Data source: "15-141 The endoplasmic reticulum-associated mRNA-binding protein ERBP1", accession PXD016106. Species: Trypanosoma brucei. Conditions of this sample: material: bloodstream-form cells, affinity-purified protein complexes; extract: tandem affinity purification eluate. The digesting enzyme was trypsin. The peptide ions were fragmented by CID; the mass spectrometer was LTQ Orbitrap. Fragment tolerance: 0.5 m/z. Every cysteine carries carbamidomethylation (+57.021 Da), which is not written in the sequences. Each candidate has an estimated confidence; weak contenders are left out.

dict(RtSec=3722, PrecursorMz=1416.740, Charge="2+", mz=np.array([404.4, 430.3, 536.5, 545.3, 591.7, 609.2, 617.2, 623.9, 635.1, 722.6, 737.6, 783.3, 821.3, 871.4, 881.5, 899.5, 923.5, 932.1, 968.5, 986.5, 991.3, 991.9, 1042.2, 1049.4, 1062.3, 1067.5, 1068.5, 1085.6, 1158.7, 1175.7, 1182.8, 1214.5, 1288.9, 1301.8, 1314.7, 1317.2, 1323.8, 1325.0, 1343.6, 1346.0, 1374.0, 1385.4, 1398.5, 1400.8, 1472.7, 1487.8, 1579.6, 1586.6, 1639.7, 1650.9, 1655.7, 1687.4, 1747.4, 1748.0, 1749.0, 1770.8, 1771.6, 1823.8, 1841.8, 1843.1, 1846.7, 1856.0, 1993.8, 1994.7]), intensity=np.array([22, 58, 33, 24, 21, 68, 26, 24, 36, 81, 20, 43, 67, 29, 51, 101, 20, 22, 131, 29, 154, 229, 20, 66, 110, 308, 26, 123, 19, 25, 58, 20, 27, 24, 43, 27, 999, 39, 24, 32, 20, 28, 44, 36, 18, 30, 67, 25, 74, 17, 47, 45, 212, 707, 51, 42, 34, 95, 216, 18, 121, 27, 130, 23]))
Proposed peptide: SVPGTQGIVFVPAFSGLLAPYWDPSAR (prob. 99%)
Modified residues: none
Theoretical neutral mass: 2831.4647 Da
Explained intensity: 68%
Source protein: Glycerol kinase, glycosomal (GK, Q9NJP9)
Observed mass: 2831.465 Da
What each peak is:
mz,ion
430.3,y4
545.3,y5
609.2,b7-H2O
821.3,b9-H2O
968.5,b10-H2O
986.5,b10
991.3,y8
1062.3,y9
1067.5,b11-H2O
1085.6,b11
1323.8,y25++
1400.8,b14
1487.8,b15
1579.6,y14
1639.7,b17-H2O
1748.0,y16
1749.0,y16 iso1
1770.8,b18
1771.6,b18 iso1
1823.8,b19-H2O
1841.8,b19
1846.7,y17
1993.8,y18
1994.7,y18 iso1